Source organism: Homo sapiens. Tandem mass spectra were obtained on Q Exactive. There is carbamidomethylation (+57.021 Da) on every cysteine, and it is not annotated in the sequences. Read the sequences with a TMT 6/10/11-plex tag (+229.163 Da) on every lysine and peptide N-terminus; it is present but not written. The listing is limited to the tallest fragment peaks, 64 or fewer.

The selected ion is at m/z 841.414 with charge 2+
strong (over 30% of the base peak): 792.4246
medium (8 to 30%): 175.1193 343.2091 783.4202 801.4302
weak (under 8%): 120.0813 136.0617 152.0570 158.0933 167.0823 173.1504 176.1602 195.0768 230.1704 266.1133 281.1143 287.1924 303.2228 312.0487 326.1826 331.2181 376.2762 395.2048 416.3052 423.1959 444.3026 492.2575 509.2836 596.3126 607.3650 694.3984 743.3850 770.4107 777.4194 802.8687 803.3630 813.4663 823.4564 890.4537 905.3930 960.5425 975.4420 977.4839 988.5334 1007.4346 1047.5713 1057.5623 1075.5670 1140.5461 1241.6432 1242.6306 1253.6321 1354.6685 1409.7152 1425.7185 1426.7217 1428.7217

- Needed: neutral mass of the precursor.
  In daltons, 1680.813, from (m/z − 1.00728) × 2.

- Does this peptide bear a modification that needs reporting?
  Yes: phosphorylation on S9.

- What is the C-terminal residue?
  That is arginine (R).

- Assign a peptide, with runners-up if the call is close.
    TLYSFFSPS[+79.9663]PAR	98%

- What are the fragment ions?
  y1 (175.1193), y3 (343.2091), b1 (331.2181), b2 (444.3026), b3 (607.3650), b4 (694.3984), b6 (988.5334), b7 (1075.5670), y1-NH3 (158.0933), y3-NH3 (326.1826), y5-H3PO4 (509.2836), y6-H3PO4 (596.3126), y7-H3PO4 (743.3850), y8-H3PO4 (890.4537), y9-H3PO4 (977.4839), y10-H3PO4 (1140.5461), y11-H3PO4 (1253.6321), b5-H2O (823.4564), b7-H2O (1057.5623), b9-H3PO4 (1241.6432), a1 (303.2228), a2 (416.3052), a6 (960.5425), a7 (1047.5713), precursor-H3PO4++ (792.4246), immonium F (120.0813), intact tag (230.1704), b9-H3PO4 M+1 (1242.6306)

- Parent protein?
  Uracil-DNA glycosylase (UNG, P13051), residues 6 to 17.

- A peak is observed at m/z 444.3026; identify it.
  m/z 444.3026, ion b2, the first 2 residues (TL), charge 1+.

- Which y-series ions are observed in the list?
  y1 and y3.

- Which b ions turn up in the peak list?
  b1, b2, b3, b4, b6 and b7.